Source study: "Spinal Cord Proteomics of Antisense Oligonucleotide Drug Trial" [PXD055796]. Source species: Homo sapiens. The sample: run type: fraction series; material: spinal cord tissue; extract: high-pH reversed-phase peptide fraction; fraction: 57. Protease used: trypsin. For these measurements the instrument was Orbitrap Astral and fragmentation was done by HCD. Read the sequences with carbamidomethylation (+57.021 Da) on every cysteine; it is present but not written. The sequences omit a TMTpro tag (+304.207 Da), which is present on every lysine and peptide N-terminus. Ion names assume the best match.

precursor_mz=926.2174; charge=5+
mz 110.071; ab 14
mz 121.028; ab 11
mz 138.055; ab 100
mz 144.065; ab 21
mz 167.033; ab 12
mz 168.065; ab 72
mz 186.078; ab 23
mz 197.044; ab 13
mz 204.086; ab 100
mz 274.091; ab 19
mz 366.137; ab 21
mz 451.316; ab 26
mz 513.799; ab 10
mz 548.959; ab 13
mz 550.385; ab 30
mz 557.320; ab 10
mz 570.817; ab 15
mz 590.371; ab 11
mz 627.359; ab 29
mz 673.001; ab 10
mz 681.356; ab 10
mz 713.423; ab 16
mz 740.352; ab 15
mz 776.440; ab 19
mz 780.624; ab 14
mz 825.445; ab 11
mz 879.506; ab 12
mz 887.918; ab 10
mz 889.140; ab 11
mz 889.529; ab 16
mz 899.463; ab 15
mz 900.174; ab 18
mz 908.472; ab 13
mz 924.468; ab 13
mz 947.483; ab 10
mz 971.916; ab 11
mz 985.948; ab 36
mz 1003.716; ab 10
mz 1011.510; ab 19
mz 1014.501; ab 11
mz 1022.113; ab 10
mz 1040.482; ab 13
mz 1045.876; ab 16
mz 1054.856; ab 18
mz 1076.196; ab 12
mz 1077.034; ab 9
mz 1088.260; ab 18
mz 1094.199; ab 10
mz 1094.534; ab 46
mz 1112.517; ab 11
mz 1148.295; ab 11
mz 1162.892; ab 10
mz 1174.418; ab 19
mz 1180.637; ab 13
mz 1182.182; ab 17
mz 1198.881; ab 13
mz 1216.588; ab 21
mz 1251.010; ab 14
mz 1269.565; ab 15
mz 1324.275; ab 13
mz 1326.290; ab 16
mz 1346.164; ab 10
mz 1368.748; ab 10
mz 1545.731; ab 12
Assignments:
ion	m/z
y1	451.316
y2	550.385
y4	825.445
b5	776.440
b6	889.529
b7^2+	513.799
b8^2+	570.817
b9^2+	627.359
b10	1368.748
b14^2+	924.468
b17^2+	1077.034
y5-H2O	908.472
oxonium HexNAc fragment	138.055
oxonium HexNAc fragment	144.065
oxonium HexNAc-2H2O	168.065
oxonium HexNAc-H2O	186.078
oxonium HexNAc	204.086
oxonium NeuAc-H2O	274.091
oxonium HexHexNAc	366.137
Y1^3+	1094.534
Y5^3+	1324.275
Imm-H	110.071
First choice: DGSIVIHNLDYSDN(HexNAc3Hex4NeuAc1)GTFTCDVK (90%)
Calculated monoisotopic mass: 4626.0709 Da
Precursor error: -4.4 ppm
Source protein: Myelin protein P0 (MPZ, P25189)
Stretches of unproven order: D1-V5, Y11-N14, G15-F17, C19-D20